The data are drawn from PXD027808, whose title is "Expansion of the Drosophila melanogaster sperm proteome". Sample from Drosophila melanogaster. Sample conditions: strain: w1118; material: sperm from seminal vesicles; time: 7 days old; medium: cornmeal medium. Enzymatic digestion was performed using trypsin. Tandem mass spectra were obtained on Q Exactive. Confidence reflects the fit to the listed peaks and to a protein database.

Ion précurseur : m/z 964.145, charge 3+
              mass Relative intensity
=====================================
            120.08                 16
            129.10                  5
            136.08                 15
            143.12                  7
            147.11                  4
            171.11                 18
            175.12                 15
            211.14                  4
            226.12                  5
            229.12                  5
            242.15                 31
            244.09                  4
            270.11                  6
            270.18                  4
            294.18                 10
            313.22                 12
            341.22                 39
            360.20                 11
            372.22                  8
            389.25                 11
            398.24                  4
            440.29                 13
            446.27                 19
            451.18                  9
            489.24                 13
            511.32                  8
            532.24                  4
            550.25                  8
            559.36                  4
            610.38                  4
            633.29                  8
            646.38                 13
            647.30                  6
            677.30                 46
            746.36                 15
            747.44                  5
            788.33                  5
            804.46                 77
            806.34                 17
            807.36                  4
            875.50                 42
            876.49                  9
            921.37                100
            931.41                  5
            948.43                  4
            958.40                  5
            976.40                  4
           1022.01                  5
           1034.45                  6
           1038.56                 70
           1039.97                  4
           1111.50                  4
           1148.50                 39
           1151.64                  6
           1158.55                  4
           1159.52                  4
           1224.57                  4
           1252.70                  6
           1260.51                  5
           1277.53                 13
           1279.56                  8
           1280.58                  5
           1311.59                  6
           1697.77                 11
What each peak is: Y immonium 136.08, y1 175.12, b3-H2O 270.11, y3-NH3 372.22, y3 389.25, y4 446.27, b4 451.18, b5-H2O 532.24, b5 550.25, y5 559.36, b6-H2O 633.29, y6 646.38, b7-H2O 746.36, y7 747.44, y8 804.46, y9 875.50, y10 1038.56, y11 1151.64, y12 1252.70
Rank 1: GTEYVTISC(+57.02)STNDPLTIYAGTSIGTIR [high, 99%]
Mods: carbamidomethylation on C9
Calculated monoisotopic mass: 2889.4066 Da
Share of listed intensity explained: 39%
Bond coverage: 13 of 26
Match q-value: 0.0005
Protein: AT22944p (tous, Q8IHA3)
Protein's organism: Drosophila melanogaster
Measured neutral mass: 2889.413 Da
Stretches of unproven order: G1-Y4, T6-L15, T25-I26